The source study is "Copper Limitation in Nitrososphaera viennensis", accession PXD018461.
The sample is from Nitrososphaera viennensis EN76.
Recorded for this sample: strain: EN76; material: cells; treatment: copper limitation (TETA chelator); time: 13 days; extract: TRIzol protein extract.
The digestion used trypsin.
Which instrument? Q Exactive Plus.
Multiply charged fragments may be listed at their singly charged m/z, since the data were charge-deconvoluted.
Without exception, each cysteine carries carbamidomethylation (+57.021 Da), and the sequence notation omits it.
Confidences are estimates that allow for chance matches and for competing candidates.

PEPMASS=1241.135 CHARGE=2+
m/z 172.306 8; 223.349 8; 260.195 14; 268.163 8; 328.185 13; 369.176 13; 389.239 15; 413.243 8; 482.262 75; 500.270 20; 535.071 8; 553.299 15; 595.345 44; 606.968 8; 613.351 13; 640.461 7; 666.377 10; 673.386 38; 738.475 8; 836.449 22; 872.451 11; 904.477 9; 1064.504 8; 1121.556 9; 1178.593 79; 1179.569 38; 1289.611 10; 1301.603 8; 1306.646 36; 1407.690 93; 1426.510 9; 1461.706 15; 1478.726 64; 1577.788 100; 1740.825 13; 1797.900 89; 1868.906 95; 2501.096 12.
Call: LDVATLAGYVATQGGNNYGNLELK
Estimated confidence: 99%
Cleavages seen: 15 of 23 | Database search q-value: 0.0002 | Taxon: Nitrososphaera viennensis | Stretches of unproven order: L1-V3, A4-T5, G15-N17, G19-L21, L23-K24
Ions assigned: 1577.788 [y15] | 1868.906 [y18] | 1407.690 [y13] | 1797.900 [y17] | 1178.593 [y11] | 482.262 [b5-H2O] | 1478.726 [y14] | 595.345 [b6-H2O] | 673.386 [y6] | 1306.646 [y12] | 836.449 [y7] | 500.270 [b5] | 389.239 [y3] | 1461.706 [y14-NH3] | 260.195 [y2] | 1740.825 [y16] | 328.185 [b3] | 613.351 [b6] | 1289.611 [y12-NH3] | 666.377 [b7-H2O] | 904.477 [b9] | 1121.556 [y10]